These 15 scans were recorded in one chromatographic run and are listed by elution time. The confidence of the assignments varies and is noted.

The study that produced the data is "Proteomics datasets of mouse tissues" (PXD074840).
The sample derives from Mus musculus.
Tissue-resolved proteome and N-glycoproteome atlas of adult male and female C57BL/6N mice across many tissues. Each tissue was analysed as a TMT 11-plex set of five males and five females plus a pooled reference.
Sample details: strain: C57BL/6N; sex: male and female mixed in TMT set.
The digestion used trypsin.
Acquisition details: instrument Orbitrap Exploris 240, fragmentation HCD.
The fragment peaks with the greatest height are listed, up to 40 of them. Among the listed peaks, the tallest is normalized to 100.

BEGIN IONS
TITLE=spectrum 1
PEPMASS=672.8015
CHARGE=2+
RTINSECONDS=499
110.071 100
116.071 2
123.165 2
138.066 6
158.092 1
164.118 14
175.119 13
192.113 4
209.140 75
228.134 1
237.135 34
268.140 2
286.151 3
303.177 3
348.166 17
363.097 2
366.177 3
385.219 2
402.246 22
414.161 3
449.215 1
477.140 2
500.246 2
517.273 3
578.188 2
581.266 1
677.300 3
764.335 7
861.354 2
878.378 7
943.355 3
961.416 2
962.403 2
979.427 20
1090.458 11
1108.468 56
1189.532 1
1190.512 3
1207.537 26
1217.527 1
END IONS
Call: [TMT6plex]-MMEPC[Carbamidomethyl]EYR, 0.50; or another sequence or form, 0.50
Precursor neutral mass: 1343.588 Da
Fragment annotation:
y1-17	158.09
y1	175.12
y3-18	449.22
b5	878.38

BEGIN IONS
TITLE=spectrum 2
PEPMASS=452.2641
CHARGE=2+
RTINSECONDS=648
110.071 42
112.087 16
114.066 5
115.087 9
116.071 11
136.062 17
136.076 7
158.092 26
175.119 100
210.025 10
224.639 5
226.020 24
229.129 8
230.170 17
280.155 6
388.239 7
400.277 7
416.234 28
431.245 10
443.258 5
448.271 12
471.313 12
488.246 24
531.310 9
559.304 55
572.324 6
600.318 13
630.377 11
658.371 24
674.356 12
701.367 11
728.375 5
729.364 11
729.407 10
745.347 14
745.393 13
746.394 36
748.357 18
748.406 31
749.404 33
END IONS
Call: [TMT6plex]-SANGVAR, 0.25; or [TMT6plex]-NSAGVAR, 0.20; or another sequence or form, 0.55
Precursor neutral mass: 902.514 Da
Fragment annotation, taking the likeliest candidate:
Imm-R-17	112.09
y1-17	158.09
y1	175.12
y2-17	229.13
intact tag	230.17
b2	388.24
precursor-18^2	443.26
a4	531.31
b4	559.30
a5	630.38
b5	658.37
b6	729.41

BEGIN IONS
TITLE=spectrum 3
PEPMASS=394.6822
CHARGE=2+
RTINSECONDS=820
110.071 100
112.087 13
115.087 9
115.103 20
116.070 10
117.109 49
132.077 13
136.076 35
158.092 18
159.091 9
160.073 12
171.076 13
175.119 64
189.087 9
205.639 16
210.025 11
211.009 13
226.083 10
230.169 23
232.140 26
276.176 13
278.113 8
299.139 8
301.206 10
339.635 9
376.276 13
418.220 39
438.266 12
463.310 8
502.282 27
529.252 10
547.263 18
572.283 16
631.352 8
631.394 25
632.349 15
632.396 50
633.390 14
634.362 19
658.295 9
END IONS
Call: no reliable match
Precursor neutral mass: 787.350 Da

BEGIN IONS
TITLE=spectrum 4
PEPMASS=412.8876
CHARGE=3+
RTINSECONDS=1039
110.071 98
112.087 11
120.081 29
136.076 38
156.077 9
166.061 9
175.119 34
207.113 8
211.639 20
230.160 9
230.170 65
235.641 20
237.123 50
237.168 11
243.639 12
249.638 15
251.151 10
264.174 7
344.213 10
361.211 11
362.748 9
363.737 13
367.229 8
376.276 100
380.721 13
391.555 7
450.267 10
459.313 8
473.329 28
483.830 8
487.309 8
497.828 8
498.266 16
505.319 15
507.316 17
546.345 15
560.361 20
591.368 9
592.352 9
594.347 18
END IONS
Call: unassigned
Precursor neutral mass: 1235.641 Da

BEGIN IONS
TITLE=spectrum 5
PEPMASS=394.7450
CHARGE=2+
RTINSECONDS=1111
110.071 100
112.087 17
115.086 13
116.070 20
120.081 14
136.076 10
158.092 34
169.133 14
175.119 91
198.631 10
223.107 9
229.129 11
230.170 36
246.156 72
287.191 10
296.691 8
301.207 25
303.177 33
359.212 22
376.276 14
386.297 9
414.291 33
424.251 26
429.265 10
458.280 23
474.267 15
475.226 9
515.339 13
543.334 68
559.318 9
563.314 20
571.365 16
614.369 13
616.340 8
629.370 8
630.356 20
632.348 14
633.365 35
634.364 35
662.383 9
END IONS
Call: no confident match
Precursor neutral mass: 787.475 Da

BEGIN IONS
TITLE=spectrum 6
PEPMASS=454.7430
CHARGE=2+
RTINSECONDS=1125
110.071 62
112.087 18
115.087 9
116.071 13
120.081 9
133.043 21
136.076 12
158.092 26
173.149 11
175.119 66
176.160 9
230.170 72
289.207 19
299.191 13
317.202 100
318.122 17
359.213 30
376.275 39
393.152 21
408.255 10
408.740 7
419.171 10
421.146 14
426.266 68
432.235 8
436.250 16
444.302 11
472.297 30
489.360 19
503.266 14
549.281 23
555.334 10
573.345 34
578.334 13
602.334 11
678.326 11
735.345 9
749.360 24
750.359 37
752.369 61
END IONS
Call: no reliable match
Precursor neutral mass: 907.471 Da

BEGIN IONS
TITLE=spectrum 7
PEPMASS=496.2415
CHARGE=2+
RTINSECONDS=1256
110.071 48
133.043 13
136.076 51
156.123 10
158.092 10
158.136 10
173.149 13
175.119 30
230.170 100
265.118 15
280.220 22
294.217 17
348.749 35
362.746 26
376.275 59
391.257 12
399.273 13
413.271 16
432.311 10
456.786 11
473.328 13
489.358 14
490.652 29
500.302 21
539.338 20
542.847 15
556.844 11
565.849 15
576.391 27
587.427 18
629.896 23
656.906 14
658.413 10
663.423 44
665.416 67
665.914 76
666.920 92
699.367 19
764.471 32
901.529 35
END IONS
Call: no peptide assigned
Precursor neutral mass: 990.468 Da

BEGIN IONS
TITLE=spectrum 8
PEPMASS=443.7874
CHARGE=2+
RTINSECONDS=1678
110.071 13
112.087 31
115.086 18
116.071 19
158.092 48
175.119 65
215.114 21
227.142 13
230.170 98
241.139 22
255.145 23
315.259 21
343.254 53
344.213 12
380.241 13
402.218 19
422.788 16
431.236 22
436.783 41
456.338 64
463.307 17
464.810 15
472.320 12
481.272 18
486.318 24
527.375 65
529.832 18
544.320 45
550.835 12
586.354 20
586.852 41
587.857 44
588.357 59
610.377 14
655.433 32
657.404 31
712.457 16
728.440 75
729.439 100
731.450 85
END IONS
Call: unknown
Precursor neutral mass: 885.560 Da

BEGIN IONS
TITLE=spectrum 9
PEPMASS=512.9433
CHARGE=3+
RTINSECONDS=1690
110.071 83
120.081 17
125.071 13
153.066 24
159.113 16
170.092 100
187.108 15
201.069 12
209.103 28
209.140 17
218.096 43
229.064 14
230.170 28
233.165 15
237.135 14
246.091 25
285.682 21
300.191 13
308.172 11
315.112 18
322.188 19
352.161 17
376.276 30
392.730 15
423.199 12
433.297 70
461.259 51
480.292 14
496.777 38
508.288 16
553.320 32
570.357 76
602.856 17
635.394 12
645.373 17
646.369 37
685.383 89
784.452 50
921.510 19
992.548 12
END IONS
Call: no peptide assigned
Precursor neutral mass: 1535.808 Da

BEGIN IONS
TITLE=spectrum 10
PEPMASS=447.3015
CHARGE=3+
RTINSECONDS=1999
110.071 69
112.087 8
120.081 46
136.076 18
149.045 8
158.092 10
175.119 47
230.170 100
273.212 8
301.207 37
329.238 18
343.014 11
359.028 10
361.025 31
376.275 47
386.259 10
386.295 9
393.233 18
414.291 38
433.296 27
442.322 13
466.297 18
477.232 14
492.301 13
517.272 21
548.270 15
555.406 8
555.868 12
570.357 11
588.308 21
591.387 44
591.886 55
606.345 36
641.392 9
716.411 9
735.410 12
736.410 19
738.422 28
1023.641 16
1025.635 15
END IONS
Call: no confident match
Precursor neutral mass: 1338.883 Da

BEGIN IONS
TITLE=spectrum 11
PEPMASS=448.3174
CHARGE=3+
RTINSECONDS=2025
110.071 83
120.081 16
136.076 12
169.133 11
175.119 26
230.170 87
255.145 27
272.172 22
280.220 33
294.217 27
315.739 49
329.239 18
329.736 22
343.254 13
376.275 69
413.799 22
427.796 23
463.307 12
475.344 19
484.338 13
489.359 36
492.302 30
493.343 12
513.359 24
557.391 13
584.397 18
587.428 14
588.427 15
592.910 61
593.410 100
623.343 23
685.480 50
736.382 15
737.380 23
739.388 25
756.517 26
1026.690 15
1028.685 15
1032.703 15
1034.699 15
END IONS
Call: unknown
Precursor neutral mass: 1341.930 Da

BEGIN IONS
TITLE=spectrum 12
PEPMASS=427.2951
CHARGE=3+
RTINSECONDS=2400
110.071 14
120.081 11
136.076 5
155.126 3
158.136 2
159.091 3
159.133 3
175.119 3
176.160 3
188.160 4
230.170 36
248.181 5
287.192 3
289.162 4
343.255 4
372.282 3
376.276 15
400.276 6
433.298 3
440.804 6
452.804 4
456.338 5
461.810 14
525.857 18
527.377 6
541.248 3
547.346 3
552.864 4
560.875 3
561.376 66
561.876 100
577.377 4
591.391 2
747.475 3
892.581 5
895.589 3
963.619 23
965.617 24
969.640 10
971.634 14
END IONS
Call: no reliable match
Precursor neutral mass: 1278.863 Da

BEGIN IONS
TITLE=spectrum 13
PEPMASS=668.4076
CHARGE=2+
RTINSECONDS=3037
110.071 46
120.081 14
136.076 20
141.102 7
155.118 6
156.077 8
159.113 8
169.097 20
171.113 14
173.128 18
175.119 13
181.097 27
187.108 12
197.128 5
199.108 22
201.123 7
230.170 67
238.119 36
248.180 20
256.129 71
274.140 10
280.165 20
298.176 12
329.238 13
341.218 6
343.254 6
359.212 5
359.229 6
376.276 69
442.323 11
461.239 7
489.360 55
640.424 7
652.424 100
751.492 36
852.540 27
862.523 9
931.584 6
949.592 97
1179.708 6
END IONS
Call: unidentified
Precursor neutral mass: 1334.801 Da

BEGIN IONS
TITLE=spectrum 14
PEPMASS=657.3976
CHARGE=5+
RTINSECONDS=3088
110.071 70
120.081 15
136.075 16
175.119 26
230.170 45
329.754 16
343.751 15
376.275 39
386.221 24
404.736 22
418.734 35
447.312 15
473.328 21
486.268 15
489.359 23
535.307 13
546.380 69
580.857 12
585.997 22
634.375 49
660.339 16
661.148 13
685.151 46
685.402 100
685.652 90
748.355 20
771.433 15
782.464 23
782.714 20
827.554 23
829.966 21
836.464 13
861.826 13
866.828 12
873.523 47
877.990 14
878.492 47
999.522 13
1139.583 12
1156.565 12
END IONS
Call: [TMT6plex]-K[TMT6plex]VPYVDEEGNLVK[TMT6plex]PLRPNGIK[TMT6plex] at M+1, 0.30; or [TMT6plex]-K[TMT6plex]VQLEHLEFLEK[TMT6plex]QNEQLLK[TMT6plex], 0.25; or another sequence or form, 0.45
Precursor neutral mass: 3281.952 Da (M+1 peak)
Fragment annotation, taking the likeliest candidate:
Imm-Y	136.08
intact tag	230.17
b2^2	343.75
y1	376.28
y2	489.36
y3	546.38
b6^2	580.86

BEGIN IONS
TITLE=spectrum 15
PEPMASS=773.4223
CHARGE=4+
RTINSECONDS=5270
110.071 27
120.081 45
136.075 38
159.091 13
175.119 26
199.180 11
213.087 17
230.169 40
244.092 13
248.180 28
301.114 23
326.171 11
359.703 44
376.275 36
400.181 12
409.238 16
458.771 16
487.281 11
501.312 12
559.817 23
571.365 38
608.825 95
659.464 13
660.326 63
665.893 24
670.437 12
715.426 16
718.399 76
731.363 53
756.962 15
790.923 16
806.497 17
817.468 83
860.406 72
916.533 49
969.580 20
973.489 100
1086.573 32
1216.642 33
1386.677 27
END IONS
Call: no peptide assigned
Precursor neutral mass: 3089.660 Da